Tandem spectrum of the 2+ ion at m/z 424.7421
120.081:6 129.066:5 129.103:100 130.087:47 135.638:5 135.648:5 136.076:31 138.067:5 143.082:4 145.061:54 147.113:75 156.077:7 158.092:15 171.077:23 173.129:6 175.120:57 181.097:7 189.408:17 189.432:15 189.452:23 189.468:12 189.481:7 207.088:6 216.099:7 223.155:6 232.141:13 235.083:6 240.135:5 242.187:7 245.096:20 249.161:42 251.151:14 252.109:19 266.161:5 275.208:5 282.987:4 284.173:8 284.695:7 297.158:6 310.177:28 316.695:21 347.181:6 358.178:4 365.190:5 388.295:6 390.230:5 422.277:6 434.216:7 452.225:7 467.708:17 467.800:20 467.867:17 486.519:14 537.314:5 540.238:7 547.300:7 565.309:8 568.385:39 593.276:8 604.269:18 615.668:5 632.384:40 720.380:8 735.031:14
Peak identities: 129.103: y1-H2O, 130.087: y1-NH3, 147.113: y1, 235.083: b2-NH3, 252.109: b2, 266.161: y2-H2O, 284.173: y2, 347.181: b3-H2O, 365.190: b3, 434.216: b4-H2O, 452.225: b4, 537.314: a5, 547.300: b5-H2O, 565.309: b5
Peptide call: HNLSLHK (98%)
Modifications: none; Formula: C37H61N13O10; Monoisotopic mass: 847.4664 Da; Precursor error: +3.8 ppm; Share of listed intensity explained: 30%; Bonds covered: 5 of 6

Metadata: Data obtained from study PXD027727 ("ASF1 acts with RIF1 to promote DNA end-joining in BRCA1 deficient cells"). Sample source (organism): Homo sapiens. The sample: strain: HEK293T; material: cells; genotype: SFB tag knock-in at endogenous RIF1 N-terminus; treatment: bait: SFB-RIF1; extract: chromatin fraction, tandem affinity purification. Protein cleavage by trypsin. Measured on Q Exactive HF (HCD).